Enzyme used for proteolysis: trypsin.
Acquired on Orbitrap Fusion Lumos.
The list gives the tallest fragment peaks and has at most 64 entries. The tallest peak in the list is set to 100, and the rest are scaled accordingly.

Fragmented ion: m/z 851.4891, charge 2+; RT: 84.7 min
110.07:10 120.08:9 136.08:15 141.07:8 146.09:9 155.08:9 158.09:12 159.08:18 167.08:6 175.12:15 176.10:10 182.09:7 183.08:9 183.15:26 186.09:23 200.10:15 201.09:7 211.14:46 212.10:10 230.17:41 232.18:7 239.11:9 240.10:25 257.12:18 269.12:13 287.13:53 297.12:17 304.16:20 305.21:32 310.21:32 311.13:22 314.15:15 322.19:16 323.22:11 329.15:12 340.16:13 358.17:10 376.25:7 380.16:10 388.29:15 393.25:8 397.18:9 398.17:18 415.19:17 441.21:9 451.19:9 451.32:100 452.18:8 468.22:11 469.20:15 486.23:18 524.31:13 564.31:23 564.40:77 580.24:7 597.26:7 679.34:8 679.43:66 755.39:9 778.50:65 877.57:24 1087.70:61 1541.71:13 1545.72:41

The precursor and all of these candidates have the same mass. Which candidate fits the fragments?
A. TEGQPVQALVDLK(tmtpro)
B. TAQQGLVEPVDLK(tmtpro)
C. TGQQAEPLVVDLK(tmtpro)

C; TGQQAEPLVVDLK(tmtpro). Matching the b and y ions to the spectrum gives 4 for A, 5 for B and 10 for C.

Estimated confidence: 0.99
Peak assignments: y1 +K(tmtpro) = 451.32, y2 +L = 564.40, y3 +D = 679.43, y4 +V = 778.50, y5 +V = 877.57, y7 +PL = 1087.70, b2 +TG = 159.08, b3 +Q = 287.13, b4 +Q = 415.19, b5 +A = 486.23, b2-H2O = 141.07, b3-H2O = 269.12, b4-H2O = 397.18, b4-NH3 = 398.17, b5-H2O = 468.22, b5-NH3 = 469.20, b6-H2O = 597.26, int GQ-CO = 158.09, int AE-H2O = 183.08, int PL-CO = 183.15, int GQ = 186.09, int QA = 200.10, int AE = 201.09, int PL = 211.14, int QQ = 257.12, int PLV = 310.21, int QAE-H2O = 311.13, int GQQ = 314.15, int QAE = 329.15, int PLVVD = 524.31, intact tag = 305.21